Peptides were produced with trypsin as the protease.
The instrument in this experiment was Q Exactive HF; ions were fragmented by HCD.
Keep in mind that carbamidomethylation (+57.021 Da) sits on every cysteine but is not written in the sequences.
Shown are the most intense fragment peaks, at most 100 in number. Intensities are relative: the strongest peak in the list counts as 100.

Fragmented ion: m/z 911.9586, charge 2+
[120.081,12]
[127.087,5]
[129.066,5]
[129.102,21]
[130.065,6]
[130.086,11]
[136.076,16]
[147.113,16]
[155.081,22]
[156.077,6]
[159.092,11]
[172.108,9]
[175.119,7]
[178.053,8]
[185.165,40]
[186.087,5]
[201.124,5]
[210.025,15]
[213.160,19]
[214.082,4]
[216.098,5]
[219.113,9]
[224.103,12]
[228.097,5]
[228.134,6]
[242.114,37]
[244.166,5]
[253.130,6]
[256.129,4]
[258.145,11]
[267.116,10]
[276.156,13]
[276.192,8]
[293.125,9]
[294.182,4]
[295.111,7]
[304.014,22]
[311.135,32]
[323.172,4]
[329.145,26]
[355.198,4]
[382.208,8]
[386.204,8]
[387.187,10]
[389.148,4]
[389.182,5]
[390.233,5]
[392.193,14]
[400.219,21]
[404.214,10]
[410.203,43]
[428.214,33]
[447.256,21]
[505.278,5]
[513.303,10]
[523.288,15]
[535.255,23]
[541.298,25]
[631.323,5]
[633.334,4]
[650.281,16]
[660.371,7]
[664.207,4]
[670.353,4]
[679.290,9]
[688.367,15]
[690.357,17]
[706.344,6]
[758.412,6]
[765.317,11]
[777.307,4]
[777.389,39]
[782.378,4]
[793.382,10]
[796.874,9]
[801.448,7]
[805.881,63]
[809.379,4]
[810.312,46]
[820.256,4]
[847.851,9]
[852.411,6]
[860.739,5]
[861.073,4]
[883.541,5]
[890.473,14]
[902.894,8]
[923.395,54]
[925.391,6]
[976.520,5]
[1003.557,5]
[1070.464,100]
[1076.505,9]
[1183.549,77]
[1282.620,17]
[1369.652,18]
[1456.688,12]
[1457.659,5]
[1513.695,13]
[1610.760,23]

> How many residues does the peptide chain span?
The peptide has 16 residues.

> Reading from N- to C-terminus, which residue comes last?
Lysine, written K.

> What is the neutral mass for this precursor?
1821.903 Da, from (m/z − 1.00728) × 2.

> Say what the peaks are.
147.113 is y(1) +K, 276.156 is y(2) +E, 404.214 is y(3) +Q, 535.255 is y(4) +M, 650.281 is y(5) +D, 810.312 is y(6) +C, 923.395 is y(7) +L, 1070.464 is y(8) +F, 1183.549 is y(9) +L, 1282.620 is y(10) +V, 1369.652 is y(11) +S, 1456.688 is y(12) +S, 1513.695 is y(13) +G, 1610.760 is y(14) +P, 805.881 is y(14)^2+, 213.160 is b(2) +VL, 541.298 is b(6), 129.102 is y(1)-H2O, 130.086 is y(1)-NH3, 258.145 is y(2)-H2O, 386.204 is y(3)-H2O, 387.187 is y(3)-NH3, 796.874 is y(14)-H2O^2+, 523.288 is b(6)-H2O, 185.165 is a(2), 513.303 is a(6), 127.087 is internal-PG-CO, 155.081 is internal-PG, 224.103 is internal-PGS-H2O, 242.114 is internal-PGS, 329.145 is internal-PGSS, 355.198 is internal-LPGS, 389.148 is internal-LCD, 428.214 is internal-PGSSV, 120.081 is immonium F

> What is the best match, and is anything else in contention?
  VLPGSSVLFLCDMQEK: very high, 99%